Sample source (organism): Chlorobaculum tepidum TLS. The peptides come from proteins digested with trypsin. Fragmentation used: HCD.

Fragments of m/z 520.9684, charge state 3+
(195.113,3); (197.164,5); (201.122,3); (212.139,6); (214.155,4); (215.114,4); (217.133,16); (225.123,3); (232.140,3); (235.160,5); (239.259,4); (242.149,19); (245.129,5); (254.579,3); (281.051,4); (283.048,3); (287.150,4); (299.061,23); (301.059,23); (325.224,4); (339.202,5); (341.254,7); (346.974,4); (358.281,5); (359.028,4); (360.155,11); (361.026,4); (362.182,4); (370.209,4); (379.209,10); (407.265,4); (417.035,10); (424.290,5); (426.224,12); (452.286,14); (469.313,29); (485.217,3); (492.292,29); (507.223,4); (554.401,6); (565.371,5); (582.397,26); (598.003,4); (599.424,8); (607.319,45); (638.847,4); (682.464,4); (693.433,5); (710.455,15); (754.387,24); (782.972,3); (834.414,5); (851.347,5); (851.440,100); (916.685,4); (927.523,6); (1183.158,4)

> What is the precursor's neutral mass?
It is 1559.883 Da, since (m/z − 1.00728) × 3 gives that value.

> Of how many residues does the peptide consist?
Its length is 13 residues.

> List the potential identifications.
#1 KVLQIQPFDIFRG: secure, 99%

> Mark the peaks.
mz,ion
214.16,int(LQ-28)
215.11,y2-17
217.13,int(PF-28)
232.14,y2
235.16,b4(2+)
242.15,int(LQ)
245.13,int(PF)
339.20,int(IQP)
341.25,b3
360.16,int(PFD)
362.18,y3-17
370.21,int(QIQ)
379.21,y3
426.22,y7(2+)
452.29,b4-17
469.31,b4
492.29,y4
554.40,a5
565.37,b5-17
582.40,b5
607.32,y5
682.46,a6
693.43,b6-17
710.46,b6
754.39,y6
834.41,y7-17
851.44,y7